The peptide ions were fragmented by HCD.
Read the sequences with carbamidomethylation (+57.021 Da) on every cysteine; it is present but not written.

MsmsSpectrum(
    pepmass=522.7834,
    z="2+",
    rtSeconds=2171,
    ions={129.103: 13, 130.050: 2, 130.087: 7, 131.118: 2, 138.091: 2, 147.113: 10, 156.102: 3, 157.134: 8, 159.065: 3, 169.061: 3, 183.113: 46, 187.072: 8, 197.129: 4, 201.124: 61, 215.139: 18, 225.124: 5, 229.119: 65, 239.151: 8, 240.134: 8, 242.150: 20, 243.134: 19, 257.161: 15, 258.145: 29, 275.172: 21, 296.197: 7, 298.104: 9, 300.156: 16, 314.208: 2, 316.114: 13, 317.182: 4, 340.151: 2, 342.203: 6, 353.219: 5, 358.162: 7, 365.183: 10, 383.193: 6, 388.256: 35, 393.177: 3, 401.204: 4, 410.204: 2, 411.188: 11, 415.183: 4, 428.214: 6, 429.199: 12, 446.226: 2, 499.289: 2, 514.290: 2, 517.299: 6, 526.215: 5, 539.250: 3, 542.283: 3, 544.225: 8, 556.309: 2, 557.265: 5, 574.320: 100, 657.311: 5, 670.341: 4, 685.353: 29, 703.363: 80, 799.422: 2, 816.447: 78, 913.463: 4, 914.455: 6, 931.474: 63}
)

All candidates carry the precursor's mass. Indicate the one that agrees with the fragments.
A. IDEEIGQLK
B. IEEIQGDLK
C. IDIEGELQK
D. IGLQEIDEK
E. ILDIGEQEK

C, IDIEGELQK.

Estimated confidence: 99%
Fragment ions: {"y5": 574.320, "y6": 703.363, "y7": 816.447, "b2": 229.119, "y8": 931.474, "a2": 201.124, "y3": 388.256, "y2-NH3": 258.145, "y6-H2O": 685.353, "y2": 275.172, "internal LQ": 242.150, "internal IE": 243.134, "internal IE-CO": 215.139, "internal IEG": 300.156, "y2-H2O": 257.161, "y1-H2O": 129.103, "internal EGE": 316.114, "internal IEGE": 429.199, "y1": 147.113, "internal EGE-H2O": 298.104, "internal EG": 187.072, "y1-NH3": 130.087, "internal DIE": 358.162, "internal GELQ": 428.214, "y4": 517.299, "b3": 342.203, "y8-NH3": 914.455, "b6": 657.311, "internal IE-H2O": 225.124, "y8-H2O": 913.463, "internal DIEG": 415.183, "internal EG-H2O": 169.061, "y7-NH3": 799.422, "internal DIE-H2O": 340.151, "y4-H2O": 499.289, "a3": 314.208, "y5-H2O": 556.309}